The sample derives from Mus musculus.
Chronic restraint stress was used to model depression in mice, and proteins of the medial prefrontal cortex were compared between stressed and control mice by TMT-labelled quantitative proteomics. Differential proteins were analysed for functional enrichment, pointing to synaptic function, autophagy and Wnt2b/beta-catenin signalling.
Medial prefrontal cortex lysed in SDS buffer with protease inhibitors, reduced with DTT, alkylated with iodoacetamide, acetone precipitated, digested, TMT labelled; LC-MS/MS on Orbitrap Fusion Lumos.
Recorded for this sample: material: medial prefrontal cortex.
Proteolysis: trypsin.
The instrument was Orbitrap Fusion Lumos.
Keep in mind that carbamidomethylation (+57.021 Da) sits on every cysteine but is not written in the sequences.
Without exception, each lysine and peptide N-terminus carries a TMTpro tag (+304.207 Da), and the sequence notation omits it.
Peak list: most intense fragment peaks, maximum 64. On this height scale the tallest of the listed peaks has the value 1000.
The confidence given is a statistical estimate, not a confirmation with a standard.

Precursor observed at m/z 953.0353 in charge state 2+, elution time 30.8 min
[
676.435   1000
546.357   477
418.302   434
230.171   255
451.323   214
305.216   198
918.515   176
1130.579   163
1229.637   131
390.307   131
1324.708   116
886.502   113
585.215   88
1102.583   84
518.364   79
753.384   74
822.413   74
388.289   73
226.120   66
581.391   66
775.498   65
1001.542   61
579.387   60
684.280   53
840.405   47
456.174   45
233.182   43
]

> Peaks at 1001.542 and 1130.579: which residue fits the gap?
A difference of 129.037 is observed; it matches glutamate (E), residue mass 129.043.

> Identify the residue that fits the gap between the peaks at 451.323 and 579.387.
For a gap of 128.064, the match is glutamine (Q), with residue mass 128.059.

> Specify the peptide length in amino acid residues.
It contains 11 residues.

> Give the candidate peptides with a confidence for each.
LQPQDDEVPQK
Chance of being right: 99%

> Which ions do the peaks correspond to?
int. QP at 226.12; tag ion at 305.22; a1 at 390.31; b1 at 418.30; y1 at 451.32; int. PQDD at 456.17; a2 at 518.36; b2 at 546.36; y2 at 579.39; int. PQDDE at 585.22; y3 at 676.44; y4 at 775.50; b5 at 886.50; b6 at 1001.54; a7 at 1102.58; b7 at 1130.58; b8 at 1229.64